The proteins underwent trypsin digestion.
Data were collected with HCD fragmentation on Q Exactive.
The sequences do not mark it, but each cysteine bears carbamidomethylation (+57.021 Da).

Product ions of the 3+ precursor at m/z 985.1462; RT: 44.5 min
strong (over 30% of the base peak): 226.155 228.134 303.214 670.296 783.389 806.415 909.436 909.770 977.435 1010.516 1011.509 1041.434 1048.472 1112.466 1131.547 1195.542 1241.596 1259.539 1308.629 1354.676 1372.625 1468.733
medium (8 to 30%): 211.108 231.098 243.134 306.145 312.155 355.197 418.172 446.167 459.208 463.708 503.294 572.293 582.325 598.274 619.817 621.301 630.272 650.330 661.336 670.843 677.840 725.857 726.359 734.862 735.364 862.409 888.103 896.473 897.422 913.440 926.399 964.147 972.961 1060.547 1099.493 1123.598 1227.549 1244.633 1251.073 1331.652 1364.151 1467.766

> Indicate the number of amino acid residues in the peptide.
Length: 25 residues.

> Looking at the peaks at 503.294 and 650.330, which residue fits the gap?
The gap comes to 147.036. The residue that fits is methionine (M) with oxidation, residue mass 147.035.

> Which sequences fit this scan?
INPKEDAEILDTELIFADM[Oxidation]EM[Oxidation]AEKR - 0.99

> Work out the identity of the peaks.
211.11,b2-NH3
228.13,b2
303.21,y2
355.20,internal PKE
459.21,internal LDTE
463.71,y7^2
503.29,y4
582.33,b5
598.27,y10-CH4SO^2
619.82,b11^2
630.27,y10^2
650.33,y5
661.34,b12-H2O^2
725.86,b13-H2O^2
726.36,b13-H2O^2 iso1
734.86,b13^2
735.36,b13^2 iso1
862.41,y7-CH4SO
909.44,y23^3
909.77,y23^3 iso1
926.40,y7
977.44,y8-CH4SO
1010.52,b9
1041.43,y8
1048.47,y9-CH4SO
1112.47,y9
1123.60,b10
1195.54,y10-CH4SO
1251.07,y21^2
1259.54,y10
1308.63,y11-CH4SO
1372.63,y11